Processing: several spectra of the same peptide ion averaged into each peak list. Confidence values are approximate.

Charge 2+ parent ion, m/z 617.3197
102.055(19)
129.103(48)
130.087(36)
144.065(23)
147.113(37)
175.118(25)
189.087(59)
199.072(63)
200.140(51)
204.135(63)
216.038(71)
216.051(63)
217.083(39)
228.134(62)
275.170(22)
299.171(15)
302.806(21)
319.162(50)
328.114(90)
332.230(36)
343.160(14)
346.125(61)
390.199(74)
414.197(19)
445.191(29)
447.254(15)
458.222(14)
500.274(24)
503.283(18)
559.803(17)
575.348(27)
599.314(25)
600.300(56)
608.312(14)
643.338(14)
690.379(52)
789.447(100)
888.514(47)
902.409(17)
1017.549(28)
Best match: DTEVVDKDGKK [0.99]
Formula: C51H88N14O21
Intensity explained: 56%
Cleavages seen: 9 of 10
Order not shown by the fragments: G9-K10
Peak identities: {"E immonium": 102.055, "y1-H2O": 129.103, "y1-NH3": 130.087, "y1": 147.113, "a2": 189.087, "b2-H2O": 199.072, "b2": 217.083, "b3-H2O": 328.114, "y3": 332.230, "b3": 346.125, "b4": 445.191, "y4": 447.254, "int VDKD": 458.222, "y9-H2O++": 500.274, "y10++": 559.803, "y5": 575.348, "precursor-H2O++": 608.312, "y6": 690.379, "y7": 789.447, "y8": 888.514, "b8": 902.409, "y9": 1017.549}

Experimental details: This one is from Escherichia coli. Fragmented by HCD.